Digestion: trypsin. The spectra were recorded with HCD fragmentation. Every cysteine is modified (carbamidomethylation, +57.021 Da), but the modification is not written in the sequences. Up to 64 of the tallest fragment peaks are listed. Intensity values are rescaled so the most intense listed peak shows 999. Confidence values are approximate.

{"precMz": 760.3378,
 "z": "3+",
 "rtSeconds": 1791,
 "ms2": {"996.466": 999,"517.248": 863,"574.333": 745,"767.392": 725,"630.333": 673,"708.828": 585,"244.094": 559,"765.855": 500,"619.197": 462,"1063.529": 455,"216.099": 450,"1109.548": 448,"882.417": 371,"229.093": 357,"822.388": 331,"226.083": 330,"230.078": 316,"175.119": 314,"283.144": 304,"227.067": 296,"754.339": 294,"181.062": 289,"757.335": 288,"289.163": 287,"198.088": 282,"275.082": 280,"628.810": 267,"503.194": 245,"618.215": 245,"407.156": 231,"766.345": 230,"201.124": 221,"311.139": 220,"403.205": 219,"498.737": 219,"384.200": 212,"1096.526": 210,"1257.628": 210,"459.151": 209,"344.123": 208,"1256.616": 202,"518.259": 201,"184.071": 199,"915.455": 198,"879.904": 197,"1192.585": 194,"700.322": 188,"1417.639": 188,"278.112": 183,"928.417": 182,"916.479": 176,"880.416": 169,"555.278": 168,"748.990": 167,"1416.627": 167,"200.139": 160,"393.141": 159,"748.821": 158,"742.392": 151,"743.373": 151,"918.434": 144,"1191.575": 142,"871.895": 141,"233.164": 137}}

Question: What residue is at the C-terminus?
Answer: Arginine, R.

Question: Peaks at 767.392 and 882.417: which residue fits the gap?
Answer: Taking the difference yields 115.025, in agreement with aspartate (D), residue mass 115.027.

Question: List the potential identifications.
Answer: QDYNDLNCFINDHINNNR
Assignment confidence: almost certain

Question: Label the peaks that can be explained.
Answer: 996.466 y8, 517.248 y4, 767.392 y6, 630.333 y5, 708.828 y11++, 244.094 b2, 765.855 y12++, 619.197 b5-NH3, 216.099 a2, 1109.548 y9, 882.417 y7, 229.093 int(NN), 822.388 y13++, 226.083 b2-H2O, 230.078 int(ND), 175.119 y1, 227.067 b2-NH3, 754.339 precursor-H2O+++, 757.335 y12-NH3++, 289.163 y2, 275.082 int(NC), 628.810 y10++, 503.194 b4-H2O, 618.215 b5-H2O, 407.156 b3, 403.205 y3, 498.737 y8++, 384.200 y6++, 1257.628 y10 isotope, 1256.616 y10, 879.904 y14++, 278.112 int(YN), 928.417 y15-NH3++, 555.278 y9++, 393.141 int(DYN)

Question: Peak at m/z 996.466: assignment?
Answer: m/z 996.466 represents y8, namely the last 8 residues (NDHINNNR), charge 1+.